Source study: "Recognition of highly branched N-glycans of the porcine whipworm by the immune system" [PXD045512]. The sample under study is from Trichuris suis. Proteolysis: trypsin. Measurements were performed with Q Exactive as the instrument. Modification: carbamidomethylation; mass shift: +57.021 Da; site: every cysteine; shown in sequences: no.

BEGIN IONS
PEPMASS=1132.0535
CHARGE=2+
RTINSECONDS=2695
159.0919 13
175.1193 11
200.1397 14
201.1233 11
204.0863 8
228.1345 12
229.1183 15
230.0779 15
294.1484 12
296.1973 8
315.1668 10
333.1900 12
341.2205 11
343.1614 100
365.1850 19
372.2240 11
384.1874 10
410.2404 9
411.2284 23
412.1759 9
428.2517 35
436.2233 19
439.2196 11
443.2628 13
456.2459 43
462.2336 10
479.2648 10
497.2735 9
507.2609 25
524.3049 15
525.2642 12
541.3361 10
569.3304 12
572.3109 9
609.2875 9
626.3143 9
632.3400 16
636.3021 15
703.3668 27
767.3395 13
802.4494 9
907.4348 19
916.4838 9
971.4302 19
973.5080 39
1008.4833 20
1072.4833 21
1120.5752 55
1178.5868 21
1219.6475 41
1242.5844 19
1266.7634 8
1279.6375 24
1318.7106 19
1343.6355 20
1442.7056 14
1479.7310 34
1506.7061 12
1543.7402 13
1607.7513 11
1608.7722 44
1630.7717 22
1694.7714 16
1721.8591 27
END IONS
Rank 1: LDNLLSTYTGLTGFMEAAAM[+15.9949]K
Reliability: 0.99
Other possibilities: none
Molecular formula: C99H159N23O33S2
Theoretical neutral mass: 2262.0912 Da
Bond coverage: 16 of 20
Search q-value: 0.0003
Observed mass: 2262.092 Da
Peak labels:
201.1233 → a2
229.1183 → b2
294.1484 → y2
315.1668 → a3
341.2205 → int. NLL
343.1614 → b3
365.1850 → y3
372.2240 → y4-CH4SO
428.2517 → a4
436.2233 → y4
439.2196 → b4-NH3
443.2628 → y5-CH4SO
456.2459 → b4
507.2609 → y5
541.3361 → a5
569.3304 → b5
636.3021 → y6
767.3395 → y7
907.4348 → y9-CH4SO
971.4302 → y9
1008.4833 → y10-CH4SO
1072.4833 → y10
1178.5868 → y12-CH4SO
1242.5844 → y12
1279.6375 → y13-CH4SO
1343.6355 → y13
1442.7056 → y14-CH4SO
1479.7310 → b14-NH3
1506.7061 → y14
1543.7402 → y15-CH4SO
1607.7513 → y15
1630.7717 → y16-CH4SO
1694.7714 → y16